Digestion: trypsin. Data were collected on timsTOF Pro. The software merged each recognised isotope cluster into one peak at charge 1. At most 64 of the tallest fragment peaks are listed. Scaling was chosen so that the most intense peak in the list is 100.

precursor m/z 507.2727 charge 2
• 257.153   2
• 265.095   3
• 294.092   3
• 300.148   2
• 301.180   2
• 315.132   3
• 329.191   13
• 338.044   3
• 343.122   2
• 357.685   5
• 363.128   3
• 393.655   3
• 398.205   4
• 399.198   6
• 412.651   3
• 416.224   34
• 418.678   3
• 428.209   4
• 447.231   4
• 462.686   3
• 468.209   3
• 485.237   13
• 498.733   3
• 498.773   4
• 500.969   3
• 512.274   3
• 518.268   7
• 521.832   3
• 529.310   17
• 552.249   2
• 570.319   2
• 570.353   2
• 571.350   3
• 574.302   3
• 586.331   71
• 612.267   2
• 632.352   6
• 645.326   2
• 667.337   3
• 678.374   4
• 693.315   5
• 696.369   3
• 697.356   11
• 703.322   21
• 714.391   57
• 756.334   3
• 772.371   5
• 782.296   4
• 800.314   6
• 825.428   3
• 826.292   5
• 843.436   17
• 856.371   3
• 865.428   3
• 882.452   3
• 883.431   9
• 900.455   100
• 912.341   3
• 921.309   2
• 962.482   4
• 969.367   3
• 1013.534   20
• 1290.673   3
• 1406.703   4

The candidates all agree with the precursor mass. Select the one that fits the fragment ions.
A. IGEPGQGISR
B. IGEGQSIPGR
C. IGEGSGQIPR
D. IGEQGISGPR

D, peptide IGEQGISGPR.

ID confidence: 99%
Fragment ions: 315.13: GEQ internal | 329.19: y3 | 399.20: y4-NH3 | 416.22: y4 | 468.21: b5-NH3 | 485.24: b5 | 529.31: y5 | 586.33: y6 | 667.34: b7-H2O | 697.36: y7-NH3 | 714.39: y7 | 825.43: y8-H2O | 843.44: y8 | 882.45: y9-H2O | 883.43: y9-NH3 | 900.46: y9 | 1013.53: prec